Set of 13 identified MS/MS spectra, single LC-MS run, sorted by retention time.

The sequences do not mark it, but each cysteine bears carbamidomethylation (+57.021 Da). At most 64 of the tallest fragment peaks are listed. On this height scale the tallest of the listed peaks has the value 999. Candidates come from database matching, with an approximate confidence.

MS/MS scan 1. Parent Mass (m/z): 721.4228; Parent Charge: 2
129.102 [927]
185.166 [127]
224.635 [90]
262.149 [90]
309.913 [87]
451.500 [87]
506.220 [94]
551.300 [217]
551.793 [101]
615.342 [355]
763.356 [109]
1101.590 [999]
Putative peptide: VIKPLKEKDESR
Match confidence: good
Elemental formula: C63H112N18O20; Calculated mass: 1440.8300 Da
Fragment matches: 1101.590 y9, 615.342 y10^2+, 551.300 y9^2+, 185.166 a2, 763.356 y6, 506.220 y4, 262.149 y2

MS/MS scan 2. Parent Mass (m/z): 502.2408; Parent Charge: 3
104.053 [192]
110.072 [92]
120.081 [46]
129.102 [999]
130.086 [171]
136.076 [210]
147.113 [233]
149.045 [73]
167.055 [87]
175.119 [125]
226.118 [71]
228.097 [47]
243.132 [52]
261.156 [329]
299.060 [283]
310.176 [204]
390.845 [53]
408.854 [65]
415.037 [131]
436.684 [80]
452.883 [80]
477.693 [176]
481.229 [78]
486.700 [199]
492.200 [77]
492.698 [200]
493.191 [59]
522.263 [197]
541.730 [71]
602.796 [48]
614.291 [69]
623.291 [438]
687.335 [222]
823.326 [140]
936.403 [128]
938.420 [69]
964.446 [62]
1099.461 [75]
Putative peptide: MKSDGRYDEIYK
Match confidence: firm
Elemental formula: C65H101N17O22S; Calculated mass: 1503.7028 Da
Fragment matches: 129.102 y1-H2O, 623.291 y10^2+, 147.113 y1, 687.335 y11^2+, 136.076 Y immonium, 310.176 y2, 522.263 y8^2+, 104.053 M immonium, 130.086 y1-NH3, 541.730 b9^2+, 614.291 y10-H2O^2+

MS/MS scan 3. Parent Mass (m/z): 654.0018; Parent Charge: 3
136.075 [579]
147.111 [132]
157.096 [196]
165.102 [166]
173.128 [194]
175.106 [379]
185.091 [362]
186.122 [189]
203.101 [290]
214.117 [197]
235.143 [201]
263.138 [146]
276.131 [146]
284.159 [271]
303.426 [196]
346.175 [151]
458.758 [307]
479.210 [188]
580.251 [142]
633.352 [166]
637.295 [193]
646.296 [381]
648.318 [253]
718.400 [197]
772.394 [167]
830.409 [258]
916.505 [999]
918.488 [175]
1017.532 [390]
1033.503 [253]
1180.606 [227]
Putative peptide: TTVYTVDYTPTTGGEKVK
Match confidence: good
Elemental formula: C87H138N20O31; Calculated mass: 1958.9837 Da
Fragment matches: 916.505 y9, 136.075 Y immonium, 1017.532 y10, 175.106 a2, 185.091 b2-H2O, 458.758 y9^2+, 203.101 b2, 284.159 b3-H2O, 648.318 y12^2+, 1180.606 y11, 235.143 int(VY-CO), 718.400 y7, 479.210 int(YTVD), 263.138 int(VY), 147.111 y1

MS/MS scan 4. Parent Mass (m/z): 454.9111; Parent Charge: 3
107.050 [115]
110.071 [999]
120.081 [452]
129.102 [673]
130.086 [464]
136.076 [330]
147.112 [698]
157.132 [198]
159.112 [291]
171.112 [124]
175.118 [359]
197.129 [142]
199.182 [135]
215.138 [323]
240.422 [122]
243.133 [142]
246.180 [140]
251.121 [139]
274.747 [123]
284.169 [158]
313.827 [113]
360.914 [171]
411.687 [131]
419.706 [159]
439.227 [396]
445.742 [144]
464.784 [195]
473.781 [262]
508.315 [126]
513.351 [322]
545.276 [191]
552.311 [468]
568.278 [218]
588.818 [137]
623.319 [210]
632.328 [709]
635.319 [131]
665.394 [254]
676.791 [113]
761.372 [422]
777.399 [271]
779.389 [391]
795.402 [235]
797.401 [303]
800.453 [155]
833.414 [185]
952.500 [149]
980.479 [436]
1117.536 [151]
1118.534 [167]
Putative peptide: VSDDFRLVFHK
Match confidence: firm
Elemental formula: C63H95N17O17; Calculated mass: 1361.7092 Da
Fragment matches: 110.071 H immonium, 632.328 y10^2+, 147.112 y1, 129.102 y1-H2O, 130.086 y1-NH3, 120.081 F immonium, 159.112 a2, 473.781 y7^2+, 623.319 y10-H2O^2+, 833.414 b7, 284.169 y2, 588.818 y9^2+

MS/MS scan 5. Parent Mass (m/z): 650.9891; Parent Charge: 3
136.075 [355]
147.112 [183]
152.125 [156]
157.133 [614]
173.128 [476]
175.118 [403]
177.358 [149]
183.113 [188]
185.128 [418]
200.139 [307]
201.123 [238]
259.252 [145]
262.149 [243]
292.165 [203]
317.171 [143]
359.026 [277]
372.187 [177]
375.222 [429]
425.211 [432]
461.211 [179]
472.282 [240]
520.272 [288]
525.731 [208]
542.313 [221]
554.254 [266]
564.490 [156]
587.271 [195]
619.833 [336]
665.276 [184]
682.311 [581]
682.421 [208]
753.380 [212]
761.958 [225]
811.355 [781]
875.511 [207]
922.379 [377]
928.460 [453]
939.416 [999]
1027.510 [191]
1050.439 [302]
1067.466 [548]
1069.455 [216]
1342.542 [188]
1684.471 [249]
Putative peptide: ALTNSGINIQQEQEYSR
Match confidence: firm
Elemental formula: C81H131N25O31; Calculated mass: 1949.9443 Da
Fragment matches: 939.416 y7, 811.355 y6, 157.133 a2, 682.311 y5, 1067.466 y8, 425.211 y3, 185.128 b2, 175.118 y1, 922.379 y7-NH3, 136.075 Y immonium, 1050.439 y8-NH3, 554.254 y4, 262.149 y2, 753.380 b8-H2O, 525.731 y8-NH3^2+, 665.276 y5-NH3, 461.211 y7-H2O^2+, 372.187 int(NSGI)

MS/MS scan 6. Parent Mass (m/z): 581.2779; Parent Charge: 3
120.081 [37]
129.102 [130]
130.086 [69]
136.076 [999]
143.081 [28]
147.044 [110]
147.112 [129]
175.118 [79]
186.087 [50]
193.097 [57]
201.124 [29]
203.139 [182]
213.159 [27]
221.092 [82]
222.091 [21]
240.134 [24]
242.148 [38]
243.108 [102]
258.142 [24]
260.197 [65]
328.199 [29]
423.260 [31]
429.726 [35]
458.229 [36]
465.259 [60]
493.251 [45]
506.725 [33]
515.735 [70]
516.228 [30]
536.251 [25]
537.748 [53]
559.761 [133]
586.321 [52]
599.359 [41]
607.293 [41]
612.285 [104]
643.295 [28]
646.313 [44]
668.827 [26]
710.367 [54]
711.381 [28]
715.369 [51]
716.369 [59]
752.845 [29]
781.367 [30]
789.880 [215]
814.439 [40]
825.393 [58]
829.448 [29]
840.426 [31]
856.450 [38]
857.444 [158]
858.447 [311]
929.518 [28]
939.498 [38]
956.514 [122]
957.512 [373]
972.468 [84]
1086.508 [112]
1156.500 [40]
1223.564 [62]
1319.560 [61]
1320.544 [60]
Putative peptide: YGGQIHNFDASEYIK
Match confidence: firm
Elemental formula: C79H112N20O25; Calculated mass: 1740.8107 Da
Fragment matches: 136.076 Y immonium, 789.880 y14^2+, 129.102 y1-H2O, 147.112 y1, 1086.508 y9, 612.285 y10^2+, 243.108 int(GGQ), 972.468 y8, 221.092 b2, 130.086 y1-NH3, 260.197 y2, 1223.564 y10, 1319.560 b12, 825.393 y7, 193.097 a2, 710.367 y6, 186.087 int(GQ), 493.251 int(QIHN), 242.148 int(QI), 120.081 F immonium, 423.260 y3, 781.367 y14-NH3^2+, 668.827 y11^2+

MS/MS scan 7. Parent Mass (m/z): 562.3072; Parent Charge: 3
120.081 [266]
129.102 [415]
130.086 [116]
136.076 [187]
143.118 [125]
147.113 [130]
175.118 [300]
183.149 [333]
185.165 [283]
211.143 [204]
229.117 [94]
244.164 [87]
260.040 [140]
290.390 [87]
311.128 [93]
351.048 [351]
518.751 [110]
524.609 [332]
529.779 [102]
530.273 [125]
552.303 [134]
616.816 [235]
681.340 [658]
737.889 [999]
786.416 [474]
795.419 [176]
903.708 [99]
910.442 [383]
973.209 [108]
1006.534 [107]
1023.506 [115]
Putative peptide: LPLEESDRNIIVMR
Match confidence: good
Elemental formula: C72H125N21O23S; Calculated mass: 1683.8978 Da
Fragment matches: 737.889 y12^2+, 681.340 y11^2+, 786.416 y13^2+, 183.149 a2, 524.609 y13^3+, 175.118 y1, 616.816 y10^2+, 211.143 b2, 552.303 y9^2+, 518.751 b9-H2O^2+

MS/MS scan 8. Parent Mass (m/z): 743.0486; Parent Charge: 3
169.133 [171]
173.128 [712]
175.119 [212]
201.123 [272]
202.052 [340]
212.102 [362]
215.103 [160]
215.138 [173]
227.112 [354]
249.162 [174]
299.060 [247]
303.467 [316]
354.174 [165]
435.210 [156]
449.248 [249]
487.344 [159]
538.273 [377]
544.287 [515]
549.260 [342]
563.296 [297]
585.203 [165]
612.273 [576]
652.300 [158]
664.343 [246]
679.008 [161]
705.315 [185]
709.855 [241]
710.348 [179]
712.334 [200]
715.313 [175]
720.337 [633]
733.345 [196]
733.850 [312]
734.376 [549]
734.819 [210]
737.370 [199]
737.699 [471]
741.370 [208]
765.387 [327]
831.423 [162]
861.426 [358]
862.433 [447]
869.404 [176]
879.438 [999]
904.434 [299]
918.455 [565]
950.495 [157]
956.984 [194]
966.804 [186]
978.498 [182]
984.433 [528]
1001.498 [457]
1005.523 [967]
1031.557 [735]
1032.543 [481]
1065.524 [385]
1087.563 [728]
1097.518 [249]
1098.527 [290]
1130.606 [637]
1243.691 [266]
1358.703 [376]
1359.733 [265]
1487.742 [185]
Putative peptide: TVFIRDGELVLDEKGDVNHA
Match confidence: good
Elemental formula: C97H155N27O33; Calculated mass: 2226.1281 Da
Fragment matches: 1031.557 b9, 173.128 a2, 1130.606 b10, 612.273 y6, 918.455 b8, 984.433 y9, 737.699 precursor-NH3^3+ 13C, 1358.703 b12, 212.102 y4-NH3^2+, 227.112 y2, 549.260 y10^2+, 1098.527 y10 13C, 201.123 b2, 1243.691 b11, 1097.518 y10, 737.370 precursor-NH3^3+, 1487.742 b13, 869.404 y8, 435.210 y8^2+

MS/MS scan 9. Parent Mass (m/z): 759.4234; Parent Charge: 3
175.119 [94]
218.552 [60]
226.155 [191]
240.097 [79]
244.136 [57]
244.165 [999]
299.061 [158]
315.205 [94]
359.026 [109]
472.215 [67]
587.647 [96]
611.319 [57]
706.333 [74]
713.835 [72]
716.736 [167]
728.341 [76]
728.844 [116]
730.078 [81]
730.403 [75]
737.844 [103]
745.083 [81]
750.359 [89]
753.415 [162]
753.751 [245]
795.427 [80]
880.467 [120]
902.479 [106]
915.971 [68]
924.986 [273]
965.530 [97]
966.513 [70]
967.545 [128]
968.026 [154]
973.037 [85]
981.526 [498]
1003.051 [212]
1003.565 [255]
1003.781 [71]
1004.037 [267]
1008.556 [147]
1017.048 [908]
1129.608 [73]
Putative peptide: EARDILHREGWLISTALAPK
Match confidence: good
Elemental formula: C102H166N30O29; Calculated mass: 2275.2437 Da
Fragment matches: 244.165 y2, 1017.048 b18^2+, 981.526 b17^2+, 924.986 b16^2+, 753.751 precursor-NH3^3+, 226.155 y2-H2O, 753.415 precursor-H2O^3+, 880.467 b15-H2O^2+, 315.205 y3, 795.427 b13^2+, 915.971 b16-H2O^2+, 472.215 b4

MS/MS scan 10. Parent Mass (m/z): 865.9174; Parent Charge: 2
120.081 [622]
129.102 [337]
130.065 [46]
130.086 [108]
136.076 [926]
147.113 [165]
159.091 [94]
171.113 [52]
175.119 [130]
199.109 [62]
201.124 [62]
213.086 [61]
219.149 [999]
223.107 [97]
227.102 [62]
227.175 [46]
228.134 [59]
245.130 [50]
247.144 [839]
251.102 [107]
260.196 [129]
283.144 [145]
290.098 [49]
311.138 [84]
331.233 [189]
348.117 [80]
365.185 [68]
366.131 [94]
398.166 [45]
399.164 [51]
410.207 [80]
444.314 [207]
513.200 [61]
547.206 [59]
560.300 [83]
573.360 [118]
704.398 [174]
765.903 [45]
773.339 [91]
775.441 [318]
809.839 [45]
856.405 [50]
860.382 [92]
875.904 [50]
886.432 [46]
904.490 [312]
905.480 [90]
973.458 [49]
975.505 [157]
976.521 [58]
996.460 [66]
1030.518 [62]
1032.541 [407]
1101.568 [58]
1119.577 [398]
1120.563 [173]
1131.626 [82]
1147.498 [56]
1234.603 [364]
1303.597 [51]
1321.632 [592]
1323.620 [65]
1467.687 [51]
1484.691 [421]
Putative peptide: VFYSDSGAEAMEIALK
Match confidence: firm
Elemental formula: C77H119N17O26S; Calculated mass: 1729.8233 Da
Fragment matches: 219.149 a2, 136.076 Y immonium, 247.144 b2, 120.081 F immonium, 1321.632 y13, 1484.691 y14, 1032.541 y10, 1119.577 y11, 1234.603 y12, 129.102 y1-H2O, 775.441 y7, 904.490 y8, 444.314 y4, 331.233 y3, 704.398 y6, 147.113 y1, 975.505 y9, 283.144 int(FY-CO), 260.196 y2, 573.360 y5, 130.086 y1-NH3, 251.102 int(YS), 223.107 int(YS-CO), 366.131 int(YSD), 311.138 int(FY), 560.300 y11^2+, 348.117 int(YSD-H2O), 410.207 b3, 513.200 int(FYSD), 1101.568 y11-H2O, 1303.597 y13-H2O, 1467.687 y14-NH3, 290.098 int(SDS)

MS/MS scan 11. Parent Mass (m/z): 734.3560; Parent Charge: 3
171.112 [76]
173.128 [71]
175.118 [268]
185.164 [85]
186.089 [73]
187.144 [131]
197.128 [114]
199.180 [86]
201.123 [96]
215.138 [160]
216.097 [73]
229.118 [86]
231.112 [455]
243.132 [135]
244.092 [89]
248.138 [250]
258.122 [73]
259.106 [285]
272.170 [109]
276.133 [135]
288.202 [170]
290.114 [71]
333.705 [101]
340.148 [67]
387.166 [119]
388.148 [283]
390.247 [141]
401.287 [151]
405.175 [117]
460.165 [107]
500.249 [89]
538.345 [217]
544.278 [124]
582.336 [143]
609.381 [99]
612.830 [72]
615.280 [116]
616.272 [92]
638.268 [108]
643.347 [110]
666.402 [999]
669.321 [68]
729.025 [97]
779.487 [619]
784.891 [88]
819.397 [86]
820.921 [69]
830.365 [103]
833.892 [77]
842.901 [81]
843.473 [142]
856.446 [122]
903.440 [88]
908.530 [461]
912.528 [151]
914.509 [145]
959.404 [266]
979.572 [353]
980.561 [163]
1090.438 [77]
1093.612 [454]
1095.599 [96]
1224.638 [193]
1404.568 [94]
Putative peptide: QFELDTNEMNAEIGAHILR
Match confidence: good
Elemental formula: C94H149N27O32S; Calculated mass: 2200.0583 Da
Fragment matches: 666.402 y6, 779.487 y7, 908.530 y8, 1093.612 y10, 979.572 y9, 259.106 b2-NH3, 388.148 b3-NH3, 175.118 y1, 959.404 b8-H2O, 248.138 a2, 538.345 y4, 1224.638 y11, 288.202 y2, 215.138 int(EL-CO), 401.287 y3, 390.247 y7^2+, 276.133 b2, 243.132 int(EL), 387.166 b3-H2O, 405.175 b3, 615.280 b5-H2O, 460.165 int(DTNE), 830.365 b7-H2O, 333.705 y6^2+, 609.381 y5, 201.123 int(LD-CO), 1404.568 b12-H2O, 500.249 b4-H2O, 244.092 int(NE), 784.891 y14^2+, 229.118 int(LD), 833.892 y15-NH3^2+, 1090.438 b9-H2O, 171.112 int(IG), 258.122 b2-H2O, 216.097 int(TN), 612.830 y11^2+

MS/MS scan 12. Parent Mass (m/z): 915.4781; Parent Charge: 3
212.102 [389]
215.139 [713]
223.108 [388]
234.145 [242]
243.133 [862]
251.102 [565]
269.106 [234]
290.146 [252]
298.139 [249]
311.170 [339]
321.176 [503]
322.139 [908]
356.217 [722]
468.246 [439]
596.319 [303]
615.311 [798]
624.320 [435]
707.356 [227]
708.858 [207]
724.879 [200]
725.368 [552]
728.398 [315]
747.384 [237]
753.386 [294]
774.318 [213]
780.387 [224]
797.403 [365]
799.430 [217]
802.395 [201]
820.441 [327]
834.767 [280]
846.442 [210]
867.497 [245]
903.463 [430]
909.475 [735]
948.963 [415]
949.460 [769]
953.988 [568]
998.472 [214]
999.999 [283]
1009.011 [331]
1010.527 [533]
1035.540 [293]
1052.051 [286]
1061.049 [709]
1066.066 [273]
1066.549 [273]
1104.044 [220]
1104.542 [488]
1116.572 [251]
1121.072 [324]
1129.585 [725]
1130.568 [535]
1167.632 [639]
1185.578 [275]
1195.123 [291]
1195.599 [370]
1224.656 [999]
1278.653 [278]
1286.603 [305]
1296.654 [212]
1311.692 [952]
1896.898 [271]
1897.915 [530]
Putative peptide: EIIMHTIGSAVGSHSGPGTLAIFFSSK
Match confidence: firm
Elemental formula: C123H194N32O37S; Calculated mass: 2743.4003 Da
Fragment matches: 1224.656 y12, 1311.692 y13, 322.139 int(FSS), 243.133 b2, 615.311 y5, 909.475 precursor-H2O^3+, 1129.585 y23^2+, 356.217 b3, 215.139 a2, 1061.049 y22^2+, 1167.632 y11, 953.988 y20^2+, 725.368 b6, 1010.527 y21^2+, 321.176 y3, 468.246 y4, 624.320 b5, 212.102 int(GPG), 1009.011 b21^2+, 820.441 b7-H2O, 1121.072 y23-NH3^2+, 728.398 y6, 596.319 b12-H2O^2+, 1035.540 b10-H2O, 1052.051 y22-H2O^2+, 999.999 b21-H2O^2+, 834.767 y25^3+, 1278.653 b13-H2O, 234.145 y2, 269.106 int(MH), 707.356 b6-H2O, 780.387 b16-H2O^2+, 799.430 y7, 1296.654 b13, 846.442 y17^2+, 724.879 y14^2+

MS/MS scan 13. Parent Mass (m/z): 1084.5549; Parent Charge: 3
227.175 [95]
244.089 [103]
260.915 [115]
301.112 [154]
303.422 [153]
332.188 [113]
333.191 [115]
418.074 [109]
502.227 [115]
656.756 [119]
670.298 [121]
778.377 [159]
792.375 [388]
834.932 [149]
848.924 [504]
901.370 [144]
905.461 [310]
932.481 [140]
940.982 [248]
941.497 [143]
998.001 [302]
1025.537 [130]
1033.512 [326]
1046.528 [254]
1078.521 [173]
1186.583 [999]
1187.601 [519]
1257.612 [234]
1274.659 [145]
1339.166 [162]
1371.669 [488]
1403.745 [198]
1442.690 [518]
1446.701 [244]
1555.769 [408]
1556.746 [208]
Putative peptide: NEGFKELLDTLADHLLANAPESVEEALGQK
Match confidence: good
Elemental formula: C142H227N37O50; Calculated mass: 3250.6358 Da
Fragment matches: 1186.583 y11, 1442.690 y14, 848.924 b15^2+, 1371.669 y13, 1555.769 y15, 792.375 b14^2+, 1033.512 b19^2+, 905.461 b16^2+, 998.001 b18^2+, 1046.528 y29^3+, 940.982 b17^2+, 1446.701 b13, 1257.612 y12, 1078.521 precursor-H2O^3+, 778.377 y15^2+, 301.112 b3, 834.932 y16^2+, 932.481 b17-NH3^2+, 333.191 int(GFK), 332.188 y3, 244.089 b2

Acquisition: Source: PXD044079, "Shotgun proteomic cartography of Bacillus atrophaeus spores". The sample was sourced from Bacillus atrophaeus ATCC 9372. Cleaved with trypsin. Acquisition was done on Q Exactive HF.